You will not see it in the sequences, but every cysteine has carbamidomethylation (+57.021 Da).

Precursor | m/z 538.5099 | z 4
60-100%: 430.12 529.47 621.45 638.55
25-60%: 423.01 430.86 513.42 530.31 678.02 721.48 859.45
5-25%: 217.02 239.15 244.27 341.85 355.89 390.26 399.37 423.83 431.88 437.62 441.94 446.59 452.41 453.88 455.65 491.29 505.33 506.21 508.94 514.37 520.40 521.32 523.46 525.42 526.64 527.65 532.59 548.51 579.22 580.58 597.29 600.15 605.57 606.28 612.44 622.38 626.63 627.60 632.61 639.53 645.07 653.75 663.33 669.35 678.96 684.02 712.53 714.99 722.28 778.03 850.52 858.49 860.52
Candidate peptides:
1. THDKDLSLYSEQKDNTEK: 99%
Mods: none | Chemical formula: C90H143N25O36 | Share of listed intensity explained: 33% | Backbone bonds with an ion: 8 of 17 | Observed mass: 2150.010 Da
Peak identities: y4 at 491.29, y5 at 606.28, y10 2+ at 621.45, y11 2+ at 678.02, y11 3+ at 452.41, y12 2+ at 721.48, y13 2+ at 778.03, y16 3+ at 638.55, b2 at 239.15, b5 at 597.29, b6 2+ at 355.89, b7 2+ at 399.37, b11 3+ at 430.86, y12-H2O 2+ at 712.53, b5-H2O at 579.22

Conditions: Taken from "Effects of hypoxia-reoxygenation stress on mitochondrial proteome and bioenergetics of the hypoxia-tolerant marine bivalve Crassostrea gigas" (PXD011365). The sample derives from Magallana gigas. The study asks how hypoxia-reoxygenation stress changes mitochondrial function and the mitochondrial proteome and phosphoproteome of the hypoxia-tolerant Pacific oyster. Gill mitochondria from oysters exposed to normoxia (control), 24 h hypoxia, or hypoxia followed by 1 h reoxygenation were analysed. Total mitochondrial proteome (n=3 per condition) and phosphoprotein-enriched fractions (n=5 per condition) were measured. Sample details: material: gill mitochondria; extract: phosphoprotein-enriched mitochondrial proteins. Proteolysis was carried out with trypsin. Fragment tolerance: 0.5 m/z.